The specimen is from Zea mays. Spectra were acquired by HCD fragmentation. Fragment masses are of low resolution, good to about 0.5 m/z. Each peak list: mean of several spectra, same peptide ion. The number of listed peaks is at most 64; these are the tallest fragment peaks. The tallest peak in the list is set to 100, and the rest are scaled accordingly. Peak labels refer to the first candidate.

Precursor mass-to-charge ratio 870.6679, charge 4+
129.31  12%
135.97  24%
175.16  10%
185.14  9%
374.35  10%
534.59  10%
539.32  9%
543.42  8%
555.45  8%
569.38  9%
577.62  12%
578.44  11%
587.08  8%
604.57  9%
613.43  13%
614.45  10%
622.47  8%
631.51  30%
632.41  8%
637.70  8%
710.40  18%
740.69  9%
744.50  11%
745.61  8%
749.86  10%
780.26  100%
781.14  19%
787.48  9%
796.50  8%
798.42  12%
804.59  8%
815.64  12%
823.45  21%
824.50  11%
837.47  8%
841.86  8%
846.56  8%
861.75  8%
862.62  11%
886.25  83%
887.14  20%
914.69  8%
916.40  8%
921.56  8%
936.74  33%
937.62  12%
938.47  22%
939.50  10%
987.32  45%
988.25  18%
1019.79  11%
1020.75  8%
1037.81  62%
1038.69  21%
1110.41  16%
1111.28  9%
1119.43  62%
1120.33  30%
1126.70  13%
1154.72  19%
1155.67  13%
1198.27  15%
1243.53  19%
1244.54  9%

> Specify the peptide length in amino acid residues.
The peptide has 32 residues.

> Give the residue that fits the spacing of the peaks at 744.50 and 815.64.
The difference is 71.14, which corresponds to alanine (A), residue mass 71.04.

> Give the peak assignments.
{"175.16": "y1 +R", "374.35": "y3 +QA", "631.51": "y6 +GAE", "744.50": "y7 +L", "815.64": "y8 +A", "1126.70": "y11 +PLT", "780.26": "y14++ +YRI", "837.47": "y15++ +D", "886.25": "y16++ +P", "936.74": "y17++ +T", "987.32": "y18++ +T", "1037.81": "y19++ +T", "1119.43": "y20++ +Y", "1154.72": "y21++ +A", "1198.27": "y22++ +S", "539.32": "b5", "710.40": "b7 +GN", "823.45": "b8 +L", "938.47": "b9 +D", "543.42": "b10++ +M[Oxidation]", "587.08": "b11++ +S", "1243.53": "b12 +A", "622.47": "b12++", "921.56": "b9-NH3", "846.56": "b16-H2O++", "613.43": "y6-H2O or b12-H2O++", "632.41": "y6 M+1", "824.50": "b8 M+1", "939.50": "b9 M+1", "1244.54": "b12 M+1"}

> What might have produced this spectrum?
HGESQGNLDM[Oxidation]SAYTTTPDYRIPLTALGAEQAR
Assignment confidence: almost certain, 99%
Lower-ranked matches: none found

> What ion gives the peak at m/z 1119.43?
m/z 1119.43 corresponds to y20++, i.e. the last 20 residues (YTTTPDYRIPLTALGAEQAR), charge 2+.